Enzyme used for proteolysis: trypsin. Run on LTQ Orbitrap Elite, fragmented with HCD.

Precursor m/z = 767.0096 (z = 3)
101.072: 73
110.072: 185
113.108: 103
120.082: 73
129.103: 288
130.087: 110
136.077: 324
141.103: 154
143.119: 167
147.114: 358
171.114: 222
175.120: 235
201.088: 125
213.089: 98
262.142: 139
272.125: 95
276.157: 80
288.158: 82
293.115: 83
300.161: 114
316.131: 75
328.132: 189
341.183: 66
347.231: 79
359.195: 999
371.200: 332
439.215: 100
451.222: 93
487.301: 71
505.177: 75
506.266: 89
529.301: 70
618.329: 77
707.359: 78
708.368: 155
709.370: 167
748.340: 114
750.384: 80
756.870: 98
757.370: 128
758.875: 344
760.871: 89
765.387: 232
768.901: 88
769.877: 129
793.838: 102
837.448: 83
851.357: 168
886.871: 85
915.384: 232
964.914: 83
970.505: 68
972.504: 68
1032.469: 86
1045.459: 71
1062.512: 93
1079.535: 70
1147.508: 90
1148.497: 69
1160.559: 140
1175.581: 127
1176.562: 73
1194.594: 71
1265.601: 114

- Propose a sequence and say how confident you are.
  VAEAVGAN[Deamidated]GASSHDADEDDLQAR (98%)

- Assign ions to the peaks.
  371.200: b4
175.120: y1
915.384: y18++
171.114: b2
110.072: H immonium
851.357: y16++
143.119: a2
300.161: b3
793.838: y15++
272.125: internal-AEA
1147.508: y10
1032.469: y9
886.871: y17++
964.914: y19++
101.072: Q immonium
487.301: y4

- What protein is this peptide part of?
  ESCRT-III subunit protein (VPS2, Q5A501), residues 207 to 229.

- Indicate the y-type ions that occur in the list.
  y1, y4, y9, y10, y15, y16, y17, y18 and y19.

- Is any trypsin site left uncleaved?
  None present.

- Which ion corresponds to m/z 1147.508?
  The peak at m/z 1147.508 is assigned to y10, which represents the last 10 residues (DADEDDLQAR), charge 1+.